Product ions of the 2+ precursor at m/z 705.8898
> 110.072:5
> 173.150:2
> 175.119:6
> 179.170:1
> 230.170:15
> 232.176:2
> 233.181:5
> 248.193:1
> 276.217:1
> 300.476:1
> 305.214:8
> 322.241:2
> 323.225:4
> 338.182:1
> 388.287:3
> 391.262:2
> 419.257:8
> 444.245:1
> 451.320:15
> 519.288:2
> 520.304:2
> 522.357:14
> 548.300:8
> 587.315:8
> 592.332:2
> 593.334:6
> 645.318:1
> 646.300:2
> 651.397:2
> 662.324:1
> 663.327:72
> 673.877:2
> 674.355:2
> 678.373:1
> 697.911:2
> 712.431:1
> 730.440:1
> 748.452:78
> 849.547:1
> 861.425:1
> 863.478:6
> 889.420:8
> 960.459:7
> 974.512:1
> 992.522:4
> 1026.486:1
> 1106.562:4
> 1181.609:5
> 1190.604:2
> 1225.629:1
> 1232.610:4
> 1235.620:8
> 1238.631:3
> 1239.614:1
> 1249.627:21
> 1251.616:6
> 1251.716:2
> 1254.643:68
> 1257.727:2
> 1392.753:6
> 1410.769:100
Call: [TMTpro]-NEDPEAK[TMTpro]
Probability: 0.99
Mass error: +0.2 ppm; Intensity explained: 61%; Protein match: UPF0449 protein C19orf25 homolog isoform X1 (CUNH19orf25, A0A9F5JAI1); Residues: 74-80; Organism: Python bivittatus; Stretches of unproven order: none
Identified fragments:
ion	m/z
y1	451.32
y2	522.36
y3	651.40
y4	748.45
y5	863.48
y6	992.52
b1	419.26
b2	548.30
b3	663.33
b5	889.42
b6	960.46
y4-H2O	730.44
y6-H2O	974.51
b3-H2O	645.32
b3-NH3	646.30
a1	391.26
a2	520.30
a5	861.43
prec	1410.77
tag ion	305.21

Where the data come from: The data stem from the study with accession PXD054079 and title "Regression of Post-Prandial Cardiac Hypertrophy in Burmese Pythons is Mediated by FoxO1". Species: Python bivittatus. Experimental condition: material: heart ventricle tissue; mixed: pooled feeding timepoints (TMT multiplex). Cleaved with trypsin. Measured on Q Exactive HF-X. Fragments with a clear isotope pattern were recalculated as singly charged ions.